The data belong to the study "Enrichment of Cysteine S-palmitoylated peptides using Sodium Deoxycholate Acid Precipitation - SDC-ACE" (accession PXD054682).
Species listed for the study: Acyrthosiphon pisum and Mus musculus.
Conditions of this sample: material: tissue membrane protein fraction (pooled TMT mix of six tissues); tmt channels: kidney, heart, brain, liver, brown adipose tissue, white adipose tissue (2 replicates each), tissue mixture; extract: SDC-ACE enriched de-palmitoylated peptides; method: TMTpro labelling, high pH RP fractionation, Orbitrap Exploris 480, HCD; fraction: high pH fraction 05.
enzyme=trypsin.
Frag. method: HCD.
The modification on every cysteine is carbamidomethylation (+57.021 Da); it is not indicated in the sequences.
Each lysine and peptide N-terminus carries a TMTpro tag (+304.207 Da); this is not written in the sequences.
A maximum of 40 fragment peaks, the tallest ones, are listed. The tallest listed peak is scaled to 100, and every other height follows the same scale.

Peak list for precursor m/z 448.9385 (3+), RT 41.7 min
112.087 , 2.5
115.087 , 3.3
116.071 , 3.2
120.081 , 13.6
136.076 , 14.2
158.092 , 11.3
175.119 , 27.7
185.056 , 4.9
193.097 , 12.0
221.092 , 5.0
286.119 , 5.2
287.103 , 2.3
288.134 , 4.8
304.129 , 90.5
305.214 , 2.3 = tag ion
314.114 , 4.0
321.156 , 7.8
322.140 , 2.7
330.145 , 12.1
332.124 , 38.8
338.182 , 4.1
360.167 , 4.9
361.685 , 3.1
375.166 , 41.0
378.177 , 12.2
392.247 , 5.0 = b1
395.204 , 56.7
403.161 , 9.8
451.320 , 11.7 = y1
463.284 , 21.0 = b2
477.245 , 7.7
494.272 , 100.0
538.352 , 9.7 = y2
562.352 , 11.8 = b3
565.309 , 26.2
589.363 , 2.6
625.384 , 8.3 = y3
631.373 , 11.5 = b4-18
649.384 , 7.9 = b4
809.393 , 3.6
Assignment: SAVSASSK (probable, 90%)
Modified residues: only the fixed ones
Monoisotopic mass: 1343.7906 Da
Species: Mus musculus
Neutral mass: 1343.794 Da
Order taken from the database: none